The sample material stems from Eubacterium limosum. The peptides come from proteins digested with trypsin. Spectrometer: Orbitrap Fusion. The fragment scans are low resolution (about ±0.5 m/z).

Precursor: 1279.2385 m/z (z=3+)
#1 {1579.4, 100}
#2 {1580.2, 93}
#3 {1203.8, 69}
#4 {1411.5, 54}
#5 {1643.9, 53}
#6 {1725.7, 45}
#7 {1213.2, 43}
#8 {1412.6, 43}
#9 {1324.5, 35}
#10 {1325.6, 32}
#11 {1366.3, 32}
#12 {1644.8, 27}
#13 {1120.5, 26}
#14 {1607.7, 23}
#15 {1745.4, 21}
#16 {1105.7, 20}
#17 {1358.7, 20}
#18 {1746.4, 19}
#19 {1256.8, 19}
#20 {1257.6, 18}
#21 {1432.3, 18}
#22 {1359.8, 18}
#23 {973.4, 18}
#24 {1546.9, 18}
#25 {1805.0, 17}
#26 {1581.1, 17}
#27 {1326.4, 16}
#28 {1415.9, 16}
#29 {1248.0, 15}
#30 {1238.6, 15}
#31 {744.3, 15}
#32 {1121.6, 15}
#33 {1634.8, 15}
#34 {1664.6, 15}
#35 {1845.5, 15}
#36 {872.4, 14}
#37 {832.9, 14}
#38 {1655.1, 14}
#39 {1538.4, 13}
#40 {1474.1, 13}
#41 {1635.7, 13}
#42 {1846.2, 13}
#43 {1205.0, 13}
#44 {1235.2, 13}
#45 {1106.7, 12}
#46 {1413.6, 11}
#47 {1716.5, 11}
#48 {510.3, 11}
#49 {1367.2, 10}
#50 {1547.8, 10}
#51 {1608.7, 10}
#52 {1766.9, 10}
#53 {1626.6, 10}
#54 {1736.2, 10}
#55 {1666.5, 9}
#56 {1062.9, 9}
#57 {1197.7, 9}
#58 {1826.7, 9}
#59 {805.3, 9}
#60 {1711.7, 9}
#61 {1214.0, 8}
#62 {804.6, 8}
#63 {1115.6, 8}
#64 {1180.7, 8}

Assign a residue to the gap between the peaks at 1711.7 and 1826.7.
Delta = 115.0; match: aspartate (D) (residue mass 115.0).

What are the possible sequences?
DIGTYEPTEVKEDFSDEDTGPVSGFFTQSFYAEK
How sure: 99%

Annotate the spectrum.
  510.3 y4+
  744.3 y6+
  872.4 y7+
  973.4 y8+
  1120.5 y9+
  1324.5 y11+
  1411.5 y12+
  1607.7 y14+
  1664.6 y15+
  832.9 y15++
  1062.9 y19++
  1366.3 y24++
  1415.9 y25++
  1579.4 y28++
  1643.9 y29++
  1725.7 y30++
  1711.7 b15+
  1826.7 b16+
  1213.2 b22++
  1256.8 b23++
  1358.7 b25++
  1432.3 b26++
  1546.9 b28++
  1745.4 b31++
  1845.5 b33++
  1634.8 y29-H2O++
  1766.9 y31-H2O++
  1736.2 b31-H2O++
  1121.6 y9+ 13C
  1325.6 y11+ 13C
  1412.6 y12+ 13C
  1608.7 y14+ 13C